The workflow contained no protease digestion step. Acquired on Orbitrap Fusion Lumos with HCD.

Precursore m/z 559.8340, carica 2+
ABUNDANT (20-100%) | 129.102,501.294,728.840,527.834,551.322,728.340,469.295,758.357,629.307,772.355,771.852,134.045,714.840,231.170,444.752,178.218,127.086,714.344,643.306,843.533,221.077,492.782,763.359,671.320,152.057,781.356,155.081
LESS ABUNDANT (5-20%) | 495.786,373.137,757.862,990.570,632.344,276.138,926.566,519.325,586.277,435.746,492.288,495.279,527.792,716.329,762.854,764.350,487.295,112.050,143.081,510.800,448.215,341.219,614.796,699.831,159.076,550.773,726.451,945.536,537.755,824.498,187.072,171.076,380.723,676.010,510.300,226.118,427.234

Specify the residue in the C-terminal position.
Valine [V].

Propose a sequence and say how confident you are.
KM[+15.9949]KEVKQLV (confidence 99%)

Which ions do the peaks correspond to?
- 231.170: y2
- 276.138: b2
- 341.219: y3-H2O
- 380.723: b6++
- 435.746: b7-H2O++
- 444.752: b7++
- 492.288: b8-H2O++
- 492.782: b8-NH3++
- 495.786: y8++
- 501.294: b8++
- 527.834: precursor-CH4SO++
- 551.322: precursor-NH3++
- 632.344: b5
- 824.498: b7-CH4SO
- 843.533: y7
- 926.566: y8-CH4SO
- 990.570: y8

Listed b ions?
b2, b5, b6, b7 and b8.

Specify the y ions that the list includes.
y2, y7 and y8.

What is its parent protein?
Arrestin domain-containing protein 3 (ARRDC3, Q96B67), residues 239 to 247.